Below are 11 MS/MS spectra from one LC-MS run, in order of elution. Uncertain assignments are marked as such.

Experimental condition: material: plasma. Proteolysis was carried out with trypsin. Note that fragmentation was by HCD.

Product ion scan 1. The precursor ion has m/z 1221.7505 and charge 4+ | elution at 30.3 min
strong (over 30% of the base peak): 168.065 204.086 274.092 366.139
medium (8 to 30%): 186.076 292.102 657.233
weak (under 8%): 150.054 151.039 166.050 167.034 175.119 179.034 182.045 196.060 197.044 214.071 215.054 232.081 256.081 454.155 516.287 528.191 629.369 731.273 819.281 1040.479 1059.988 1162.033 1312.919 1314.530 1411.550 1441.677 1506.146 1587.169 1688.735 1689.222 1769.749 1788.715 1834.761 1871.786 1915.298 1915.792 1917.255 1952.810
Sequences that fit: unknown

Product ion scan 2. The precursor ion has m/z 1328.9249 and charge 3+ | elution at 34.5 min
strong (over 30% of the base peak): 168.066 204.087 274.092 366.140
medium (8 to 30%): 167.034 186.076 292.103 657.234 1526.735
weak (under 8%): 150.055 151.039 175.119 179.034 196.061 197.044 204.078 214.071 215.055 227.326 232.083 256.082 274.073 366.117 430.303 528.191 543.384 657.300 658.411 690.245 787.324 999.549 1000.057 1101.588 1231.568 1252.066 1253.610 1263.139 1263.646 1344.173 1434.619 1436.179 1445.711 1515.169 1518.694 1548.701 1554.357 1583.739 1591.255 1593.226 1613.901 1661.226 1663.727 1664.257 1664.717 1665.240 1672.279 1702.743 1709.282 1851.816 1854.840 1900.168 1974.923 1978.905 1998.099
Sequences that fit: {"VVLHPNYSQVDIGLIK plus an N-glycan near 2189 Da; its composition is open, taking the precursor as the M+1 isotope peak": "fairly high"}
Fragment ions: 168.066 is ox HexNAc-2H2O, 186.076 is ox HexNAc-H2O, 204.087 is ox HexNAc, 366.140 is ox HexHexNAc, 430.303 is y4, 528.191 is ox Hex2HexNAc, 543.384 is y5, 658.411 is y6, 999.549 is Y1^2, 1000.057 is Y1^2 isotope, 1263.139 is Y4^2, 1263.646 is Y4^2 isotope, 1344.173 is Y5^2, 1998.099 is Y1

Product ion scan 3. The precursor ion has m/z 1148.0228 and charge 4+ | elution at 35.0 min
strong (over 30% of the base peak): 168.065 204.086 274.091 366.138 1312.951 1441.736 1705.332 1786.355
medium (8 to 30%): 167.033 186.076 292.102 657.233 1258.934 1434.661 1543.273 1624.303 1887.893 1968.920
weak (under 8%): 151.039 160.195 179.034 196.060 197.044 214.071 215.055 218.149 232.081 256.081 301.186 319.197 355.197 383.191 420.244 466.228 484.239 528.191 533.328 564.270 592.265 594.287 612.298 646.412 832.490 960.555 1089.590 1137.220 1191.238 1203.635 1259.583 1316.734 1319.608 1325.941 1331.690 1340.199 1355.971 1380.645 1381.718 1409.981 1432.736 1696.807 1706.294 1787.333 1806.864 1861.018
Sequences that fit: {"MVSHHNLTTGATLINEQWLLTTAK plus an N-glycan near 1908 Da; its composition is open, taking the precursor as the M+2 isotope peak": "fairly high"}
Fragment ions: 168.065 is ox HexNAc-2H2O, 186.076 is ox HexNAc-H2O, 204.086 is ox HexNAc, 218.149 is y2, 301.186 is y3-H2O, 319.197 is y3, 366.138 is ox HexHexNAc, 420.244 is y4, 528.191 is ox Hex2HexNAc, 533.328 is y5, 564.270 is a5, 592.265 is b5, 646.412 is y6, 832.490 is y7, 960.555 is y8, 1089.590 is y9, 1137.220 is Y4^3, 1191.238 is Y5^3, 1203.635 is y10, 1340.199 is Y0^2, 1441.736 is Y1^2, 1543.273 is Y2^2, 1624.303 is Y3^2, 1705.332 is Y4^2, 1786.355 is Y5^2, 1861.018 is y17

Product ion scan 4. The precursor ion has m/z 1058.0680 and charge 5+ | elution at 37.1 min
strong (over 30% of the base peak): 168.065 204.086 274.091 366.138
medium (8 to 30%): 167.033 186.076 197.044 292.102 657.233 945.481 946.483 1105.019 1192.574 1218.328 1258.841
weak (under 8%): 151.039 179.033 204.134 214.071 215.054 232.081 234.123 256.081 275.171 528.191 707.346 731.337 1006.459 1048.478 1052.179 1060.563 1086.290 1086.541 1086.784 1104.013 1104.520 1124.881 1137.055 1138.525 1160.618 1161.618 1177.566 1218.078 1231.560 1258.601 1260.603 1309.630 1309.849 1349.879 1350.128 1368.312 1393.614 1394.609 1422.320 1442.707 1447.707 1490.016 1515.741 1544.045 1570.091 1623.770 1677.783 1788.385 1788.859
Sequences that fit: no reliable match

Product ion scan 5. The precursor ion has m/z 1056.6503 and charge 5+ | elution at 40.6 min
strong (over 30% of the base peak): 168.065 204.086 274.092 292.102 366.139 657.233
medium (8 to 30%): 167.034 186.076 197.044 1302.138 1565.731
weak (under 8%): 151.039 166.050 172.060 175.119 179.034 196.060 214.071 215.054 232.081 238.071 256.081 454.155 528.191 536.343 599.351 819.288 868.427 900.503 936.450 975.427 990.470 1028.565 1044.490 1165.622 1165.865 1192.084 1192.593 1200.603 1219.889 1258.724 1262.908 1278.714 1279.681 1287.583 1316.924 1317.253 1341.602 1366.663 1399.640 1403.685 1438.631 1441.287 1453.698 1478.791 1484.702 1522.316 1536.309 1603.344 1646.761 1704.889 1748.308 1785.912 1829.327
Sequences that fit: {"FNLTETSEAEIHQSFQHLLR with an N-glycan of about 2879 Da, composition not settled": "fairly high"}
Fragment ions: 168.065 is ox HexNAc-2H2O, 175.119 is y1, 186.076 is ox HexNAc-H2O, 204.086 is ox HexNAc, 274.092 is ox NeuAc-H2O, 292.102 is ox NeuAc, 366.139 is ox HexHexNAc, 528.191 is ox Hex2HexNAc, 657.233 is ox HexHexNAcNeuAc, 868.427 is Y1^3, 900.503 is y7, 975.427 is b9-H2O, 1028.565 is y8, 1165.622 is y9, 1200.603 is Y0^2, 1278.714 is y10, 1302.138 is Y1^2, 1403.685 is Y2^2, 1478.791 is y12, 1484.702 is Y3^2, 1565.731 is Y4^2, 1646.761 is Y5^2

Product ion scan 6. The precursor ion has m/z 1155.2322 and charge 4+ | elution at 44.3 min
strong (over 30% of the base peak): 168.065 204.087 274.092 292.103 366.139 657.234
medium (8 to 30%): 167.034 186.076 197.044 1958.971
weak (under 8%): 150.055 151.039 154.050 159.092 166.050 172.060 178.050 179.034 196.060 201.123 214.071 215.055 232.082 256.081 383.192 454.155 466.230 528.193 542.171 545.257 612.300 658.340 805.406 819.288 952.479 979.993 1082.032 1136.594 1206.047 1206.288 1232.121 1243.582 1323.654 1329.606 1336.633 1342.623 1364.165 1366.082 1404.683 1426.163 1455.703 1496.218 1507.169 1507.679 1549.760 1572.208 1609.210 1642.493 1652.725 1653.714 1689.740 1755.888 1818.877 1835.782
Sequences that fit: {"YLGN(+2861.00)ATAIFFLPDEGK with an M+1 precursor": "fairly high"}
Modified residues: an N-glycan of composition HexNAc5Hex6NeuAc3 on N4
Formula: C192H298N26O103
Fragment ions: 168.065 is ox HexNAc-2H2O, 186.076 is ox HexNAc-H2O, 204.087 is ox HexNAc, 274.092 is ox NeuAc-H2O, 292.103 is ox NeuAc, 366.139 is ox HexHexNAc, 528.193 is ox Hex2HexNAc, 545.257 is y5, 657.234 is ox HexHexNAcNeuAc, 658.340 is y6, 805.406 is y7, 952.479 is y8, 979.993 is Y1^2, 1136.594 is y10, 1243.582 is Y4^2, 1755.888 is Y0, 1958.971 is Y1

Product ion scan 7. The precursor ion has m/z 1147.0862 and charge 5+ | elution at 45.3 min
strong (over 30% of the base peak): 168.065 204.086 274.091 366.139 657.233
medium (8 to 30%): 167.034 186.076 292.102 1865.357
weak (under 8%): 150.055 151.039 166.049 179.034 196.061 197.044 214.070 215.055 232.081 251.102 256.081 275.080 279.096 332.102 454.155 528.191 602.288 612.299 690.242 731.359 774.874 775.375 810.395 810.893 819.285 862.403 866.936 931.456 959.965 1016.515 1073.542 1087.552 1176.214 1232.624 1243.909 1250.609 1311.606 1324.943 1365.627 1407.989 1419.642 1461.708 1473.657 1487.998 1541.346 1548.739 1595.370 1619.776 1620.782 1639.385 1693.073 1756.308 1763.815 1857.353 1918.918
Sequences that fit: {"NC(+57.02)GVN(+2204.77)C(+57.02)SGDVFTALIGEIASPNYPKPYPENSR": "fairly high"}
Modified residues: carbamidomethylation on C2, an N-glycan of composition HexNAc4Hex5NeuAc2 on N5 and carbamidomethylation on C6
Formula: C236H368N48O112S2
Mass error: -1.2 ppm
Fragment ions: 168.065 is ox HexNAc-2H2O, 186.076 is ox HexNAc-H2O, 204.086 is ox HexNAc, 274.091 is ox NeuAc-H2O, 275.080 is b2, 292.102 is ox NeuAc, 332.102 is b3, 366.139 is ox HexHexNAc, 528.191 is ox Hex2HexNAc, 602.288 is y5, 657.233 is ox HexHexNAcNeuAc, 731.359 is y12^2, 774.874 is y13^2, 775.375 is y13^2 isotope, 810.395 is y14^2, 810.893 is y14^2 isotope, 862.403 is y7, 866.936 is y15^2, 931.456 is y16^2, 959.965 is y17^2, 1016.515 is y18^2, 1087.552 is y9, 1176.214 is Y0^3, 1232.624 is y22^2, 1243.909 is Y1^3, 1250.609 is y10, 1311.606 is Y2^3, 1365.627 is Y3^3, 1419.642 is Y4^3, 1461.708 is y12, 1473.657 is Y5^3, 1548.739 is y13, 1619.776 is y14, 1620.782 is y14 isotope, 1763.815 is Y0^2, 1865.357 is Y1^2, 1918.918 is y17

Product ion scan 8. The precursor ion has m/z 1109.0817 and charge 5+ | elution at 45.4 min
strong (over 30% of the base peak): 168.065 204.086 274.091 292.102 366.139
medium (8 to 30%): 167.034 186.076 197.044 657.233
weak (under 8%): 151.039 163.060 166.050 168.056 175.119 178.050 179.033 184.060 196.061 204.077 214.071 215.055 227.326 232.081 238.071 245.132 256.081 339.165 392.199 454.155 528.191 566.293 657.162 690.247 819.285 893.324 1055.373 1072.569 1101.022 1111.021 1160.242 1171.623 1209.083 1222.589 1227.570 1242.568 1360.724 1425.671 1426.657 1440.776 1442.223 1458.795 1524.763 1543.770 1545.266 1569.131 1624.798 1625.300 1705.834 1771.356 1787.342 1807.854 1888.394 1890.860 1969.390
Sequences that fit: {"MLFVEPILEVSSLPTTN(+2861.00)STTNSATK": "fairly high"}
Modified residues: an N-glycan of composition HexNAc5Hex6NeuAc3 on N17
Formula: C226H370N36O120S
Mass error: +0.8 ppm
Fragment ions: 168.065 is ox HexNAc-2H2O, 186.076 is ox HexNAc-H2O, 204.086 is ox HexNAc, 245.132 is b2, 274.091 is ox NeuAc-H2O, 292.102 is ox NeuAc, 366.139 is ox HexHexNAc, 392.199 is b3, 528.191 is ox Hex2HexNAc, 657.233 is ox HexHexNAcNeuAc, 1072.569 is b9, 1171.623 is b10, 1222.589 is y12, 1440.776 is b13-H2O, 1442.223 is Y1^2, 1458.795 is b13, 1543.770 is Y2^2, 1624.798 is Y3^2, 1625.300 is Y3^2 isotope, 1705.834 is Y4^2

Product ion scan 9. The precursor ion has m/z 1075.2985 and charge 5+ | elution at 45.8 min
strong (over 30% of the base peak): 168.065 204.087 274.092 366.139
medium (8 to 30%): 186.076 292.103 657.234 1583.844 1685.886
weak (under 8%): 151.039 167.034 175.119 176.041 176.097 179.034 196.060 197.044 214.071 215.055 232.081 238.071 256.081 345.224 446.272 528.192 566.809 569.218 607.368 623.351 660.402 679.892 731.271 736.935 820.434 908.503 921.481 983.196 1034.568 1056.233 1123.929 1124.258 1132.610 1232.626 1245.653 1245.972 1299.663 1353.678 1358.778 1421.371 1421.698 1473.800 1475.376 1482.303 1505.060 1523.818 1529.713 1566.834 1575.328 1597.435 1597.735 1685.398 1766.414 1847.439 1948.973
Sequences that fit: {"LSLHRPALEDLLLGSEAN(+2407.85)LTC(+57.02)TLTGLR with an M+1 precursor": "fairly high"}
Modified residues: an N-glycan of composition HexNAc5Hex5NeuAc2 on N18 and carbamidomethylation on C21
Formula: C220H368N44O107S
Fragment ions: 168.065 is ox HexNAc-2H2O, 175.119 is y1, 186.076 is ox HexNAc-H2O, 204.087 is ox HexNAc, 274.092 is ox NeuAc-H2O, 292.103 is ox NeuAc, 345.224 is y3, 366.139 is ox HexHexNAc, 446.272 is y4, 528.192 is ox Hex2HexNAc, 566.809 is b10^2, 607.368 is b5, 623.351 is b11^2, 657.234 is ox HexHexNAcNeuAc, 660.402 is y6, 679.892 is b12^2, 820.434 is y7, 908.503 is b17^2, 921.481 is y8, 1034.568 is y9, 1056.233 is Y1^3, 1123.929 is Y2^3, 1124.258 is Y2^3 isotope, 1132.610 is b10, 1358.778 is b12, 1482.303 is Y0^2, 1583.844 is Y1^2, 1766.414 is Y3^2, 1847.439 is Y4^2

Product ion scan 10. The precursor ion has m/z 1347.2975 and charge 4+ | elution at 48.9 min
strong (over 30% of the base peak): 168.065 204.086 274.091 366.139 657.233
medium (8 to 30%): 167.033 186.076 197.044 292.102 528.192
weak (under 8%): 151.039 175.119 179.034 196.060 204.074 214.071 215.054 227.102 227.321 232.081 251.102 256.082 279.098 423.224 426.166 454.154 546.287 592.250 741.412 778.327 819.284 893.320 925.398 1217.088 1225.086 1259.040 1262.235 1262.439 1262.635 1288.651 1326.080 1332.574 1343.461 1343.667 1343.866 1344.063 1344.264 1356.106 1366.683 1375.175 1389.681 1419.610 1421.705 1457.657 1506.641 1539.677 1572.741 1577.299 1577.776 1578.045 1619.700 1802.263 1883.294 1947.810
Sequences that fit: {"QLEEFLNQSSPFYFWMNGDR plus an N-glycan near 2878 Da; its composition is open": "fairly high"}
Fragment ions: 168.065 is ox HexNAc-2H2O, 175.119 is y1, 186.076 is ox HexNAc-H2O, 204.086 is ox HexNAc, 274.091 is ox NeuAc-H2O, 292.102 is ox NeuAc, 366.139 is ox HexHexNAc, 528.192 is ox Hex2HexNAc, 592.250 is y5, 657.233 is ox HexHexNAcNeuAc, 778.327 is y6, 925.398 is y7, 1332.574 is y10, 1356.106 is Y1^2, 1419.610 is y11, 1457.657 is Y2^2, 1506.641 is y12, 1619.700 is Y4^2

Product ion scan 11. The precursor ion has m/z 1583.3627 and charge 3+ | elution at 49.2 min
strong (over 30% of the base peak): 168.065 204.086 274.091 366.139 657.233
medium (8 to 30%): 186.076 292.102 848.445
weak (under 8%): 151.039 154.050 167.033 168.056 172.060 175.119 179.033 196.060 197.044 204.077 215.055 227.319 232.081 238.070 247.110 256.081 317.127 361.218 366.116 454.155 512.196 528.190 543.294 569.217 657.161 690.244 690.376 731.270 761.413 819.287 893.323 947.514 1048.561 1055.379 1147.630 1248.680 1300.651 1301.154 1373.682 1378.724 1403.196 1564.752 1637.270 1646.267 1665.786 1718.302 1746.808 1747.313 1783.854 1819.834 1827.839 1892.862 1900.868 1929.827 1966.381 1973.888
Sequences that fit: {"GC(+57.02)VLLSYLN(+2350.83)ETVTVSASLESVR": "fairly high"}
Modified residues: carbamidomethylation on C2 and an N-glycan of composition HexNAc4Hex5Fuc1NeuAc2 on N9
Formula: C193H319N33O101S
Mass error: +2.1 ppm
Fragment ions: 168.065 is ox HexNAc-2H2O, 175.119 is y1, 186.076 is ox HexNAc-H2O, 204.086 is ox HexNAc, 274.091 is ox NeuAc-H2O, 292.102 is ox NeuAc, 317.127 is b3, 361.218 is y3, 366.139 is ox HexHexNAc, 512.196 is ox HexHexNAcFuc, 528.190 is ox Hex2HexNAc, 543.294 is b5, 657.233 is ox HexHexNAcNeuAc, 690.376 is y6, 761.413 is y7, 848.445 is y8, 947.514 is y9, 1048.561 is y10, 1147.630 is y11, 1248.680 is y12, 1300.651 is Y1^2, 1301.154 is Y1^2 isotope, 1373.682 is Y1+Fuc^2